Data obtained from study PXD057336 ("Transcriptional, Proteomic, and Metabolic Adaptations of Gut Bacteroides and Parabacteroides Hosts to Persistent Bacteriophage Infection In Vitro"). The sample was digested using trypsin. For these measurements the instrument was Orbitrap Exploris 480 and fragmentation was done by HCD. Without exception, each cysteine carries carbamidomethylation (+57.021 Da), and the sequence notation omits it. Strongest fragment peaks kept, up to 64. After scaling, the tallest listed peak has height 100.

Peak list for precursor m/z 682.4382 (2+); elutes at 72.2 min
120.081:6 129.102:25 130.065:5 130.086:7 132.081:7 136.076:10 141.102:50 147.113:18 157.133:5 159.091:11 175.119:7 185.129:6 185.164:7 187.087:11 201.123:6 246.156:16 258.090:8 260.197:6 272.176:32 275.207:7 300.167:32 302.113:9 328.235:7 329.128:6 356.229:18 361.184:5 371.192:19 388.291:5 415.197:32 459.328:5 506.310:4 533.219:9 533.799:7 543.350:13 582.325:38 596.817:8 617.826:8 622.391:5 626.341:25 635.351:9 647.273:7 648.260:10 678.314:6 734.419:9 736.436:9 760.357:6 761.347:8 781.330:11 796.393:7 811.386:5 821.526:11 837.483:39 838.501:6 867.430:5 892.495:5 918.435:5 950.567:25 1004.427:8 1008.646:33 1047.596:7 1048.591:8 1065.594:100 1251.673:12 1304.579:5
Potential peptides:
1) KGAVPAALIPVSIK 0.90
Elemental formula: C64H114N16O16; Theoretical neutral mass: 1362.8599 Da; Error: +1.4 ppm; Share of listed intensity explained: 17%; Source protein: Putative beta-lactamase-inhibitor-like PepSY-like domain-containing protein (DW712_03975, A0A412PG18); Residues: 87-100; Measured neutral mass: 1362.862 Da; Stretches of unproven order: K1-V4, P5-I9, P10-S12
Fragment assignments: 147.113 y1 +K; 260.197 y2 +I; 543.350 y5 +PVS; 1008.646 y10; 356.229 b4; 821.526 b9; 129.102 y1-H2O; 130.086 y1-NH3; 506.310 b6-H2O; 328.235 a4
Probably mixed in: LWDITNYALKK [z=2] - 275.207 y2; 388.291 y3; 415.197 b3; 459.328 y4; 622.391 y5; 736.436 y6; 837.483 y7; 950.567 y8; 1065.594 y9; 1251.673 y10